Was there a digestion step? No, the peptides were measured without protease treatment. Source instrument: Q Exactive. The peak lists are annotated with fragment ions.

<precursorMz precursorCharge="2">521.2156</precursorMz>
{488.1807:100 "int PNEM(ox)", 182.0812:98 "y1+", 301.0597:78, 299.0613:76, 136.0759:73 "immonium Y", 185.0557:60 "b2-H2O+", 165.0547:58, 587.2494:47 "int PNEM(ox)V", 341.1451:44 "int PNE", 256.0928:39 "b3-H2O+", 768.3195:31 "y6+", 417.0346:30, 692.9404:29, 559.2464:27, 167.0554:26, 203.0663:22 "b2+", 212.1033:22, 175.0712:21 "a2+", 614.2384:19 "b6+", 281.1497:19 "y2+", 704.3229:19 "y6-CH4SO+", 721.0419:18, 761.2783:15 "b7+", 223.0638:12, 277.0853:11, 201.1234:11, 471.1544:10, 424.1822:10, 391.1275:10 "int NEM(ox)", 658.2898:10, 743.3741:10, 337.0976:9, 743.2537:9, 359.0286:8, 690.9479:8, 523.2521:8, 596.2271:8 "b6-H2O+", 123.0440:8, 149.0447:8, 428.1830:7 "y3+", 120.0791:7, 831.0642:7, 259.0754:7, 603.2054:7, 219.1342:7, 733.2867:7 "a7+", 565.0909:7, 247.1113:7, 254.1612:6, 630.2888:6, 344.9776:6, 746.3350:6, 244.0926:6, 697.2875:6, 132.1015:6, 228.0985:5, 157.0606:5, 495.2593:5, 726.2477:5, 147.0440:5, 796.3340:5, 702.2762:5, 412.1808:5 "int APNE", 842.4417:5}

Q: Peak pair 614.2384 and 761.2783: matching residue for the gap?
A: The step is 147.0399; methionine (M) with oxidation has residue mass 147.0354 and matches it.

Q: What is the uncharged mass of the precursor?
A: It comes to 1040.417 Da, via (m/z − 1.00728) × 2.

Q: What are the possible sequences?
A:
- DSAPNEM(ox)VY: secure

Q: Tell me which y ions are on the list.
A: y1, y2, y3 and y6.

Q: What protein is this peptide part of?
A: Kinesin-like protein KIF2A (KIF2A, O00139), residues 282 to 290.

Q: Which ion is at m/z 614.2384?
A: For m/z 614.2384, the assignment is b6+: the first 6 residues (DSAPNE), charge 1+.